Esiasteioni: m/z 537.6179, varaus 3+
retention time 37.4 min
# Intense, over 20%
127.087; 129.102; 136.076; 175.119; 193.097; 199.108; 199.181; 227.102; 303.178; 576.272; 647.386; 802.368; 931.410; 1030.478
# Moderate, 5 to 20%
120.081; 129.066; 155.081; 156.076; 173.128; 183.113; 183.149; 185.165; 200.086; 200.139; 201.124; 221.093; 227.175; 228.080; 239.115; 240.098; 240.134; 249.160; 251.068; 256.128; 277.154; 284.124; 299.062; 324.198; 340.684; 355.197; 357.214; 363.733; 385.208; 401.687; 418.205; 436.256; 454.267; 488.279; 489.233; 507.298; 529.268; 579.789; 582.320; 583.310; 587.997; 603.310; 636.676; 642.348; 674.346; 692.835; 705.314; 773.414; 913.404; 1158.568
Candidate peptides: {"LLPEKVEPESADQR": 0.99}
Modified residues: none; Chemical formula: C69H115N19O25; Error: +0.4 ppm; Cleavages seen: 10 of 13; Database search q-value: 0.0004; Source protein: Cinnamyl-alcohol dehydrogenase family/CAD family (PTSG_01107, F2U0U2); Residues: 270-283; Taxon: Salpingoeca rosetta; Measured neutral mass: 1609.832 Da; Order not shown by the fragments: P3-E4, S10-A11
Explained peaks:
mz,ion
303.178,y2
199.181,a2
802.368,y7
175.119,y1
576.272,y5
931.410,y8
1030.478,y9
227.175,b2
583.310,internal PEKVE
454.267,internal PEKV
355.197,internal PEK
692.835,y12^2+
401.687,y7^2+
705.314,y6
357.214,internal EKV
418.205,y3
913.404,y8-H2O
579.789,y10^2+
1158.568,y10

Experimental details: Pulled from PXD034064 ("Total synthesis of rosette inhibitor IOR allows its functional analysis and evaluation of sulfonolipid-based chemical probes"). Protein digestion was performed with trypsin.